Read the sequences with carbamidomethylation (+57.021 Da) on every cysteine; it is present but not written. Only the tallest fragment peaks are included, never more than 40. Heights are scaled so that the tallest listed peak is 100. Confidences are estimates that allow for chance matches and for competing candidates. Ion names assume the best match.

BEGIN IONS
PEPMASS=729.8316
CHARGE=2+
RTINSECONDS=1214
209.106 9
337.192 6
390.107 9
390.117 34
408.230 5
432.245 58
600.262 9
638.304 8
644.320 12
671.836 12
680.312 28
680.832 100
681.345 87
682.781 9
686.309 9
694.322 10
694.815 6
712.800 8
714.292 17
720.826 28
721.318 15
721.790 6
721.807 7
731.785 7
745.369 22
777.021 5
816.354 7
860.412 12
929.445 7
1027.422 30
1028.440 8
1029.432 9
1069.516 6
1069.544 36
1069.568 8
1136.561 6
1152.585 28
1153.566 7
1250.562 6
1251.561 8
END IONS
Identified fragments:
  432.245 y4
  644.320 y6
  745.369 y7
  1069.544 y10
  1250.562 y11
  694.322 y12++
  209.106 b2
  390.117 b3
  600.262 b5
  714.292 b6
  1027.422 b9
  1152.585 y11-H3PO4
  929.445 b9-H3PO4
  720.826 precursor-H2O++
  721.318 precursor-NH3++
  1251.561 y11 isotope
Rank 1: AHT(ph)PLNTPDPSTK [confident, 99%]
Chemical formula: C59H96N17O24P | Mass error: -4.5 ppm | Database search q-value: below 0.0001 | Organism: Homo sapiens | Measured neutral mass: 1457.649 Da | Residues the ladder does not order: P4-L5, P8-D9, P10-K13

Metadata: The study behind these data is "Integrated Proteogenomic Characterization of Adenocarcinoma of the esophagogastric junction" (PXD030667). The sample was taken from Homo sapiens. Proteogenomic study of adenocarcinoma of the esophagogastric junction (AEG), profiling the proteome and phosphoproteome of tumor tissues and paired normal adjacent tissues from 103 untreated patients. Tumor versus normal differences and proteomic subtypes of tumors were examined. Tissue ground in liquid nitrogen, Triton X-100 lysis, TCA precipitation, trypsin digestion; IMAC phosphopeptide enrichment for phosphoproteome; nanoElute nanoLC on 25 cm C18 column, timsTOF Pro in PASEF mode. Digestion was done with trypsin.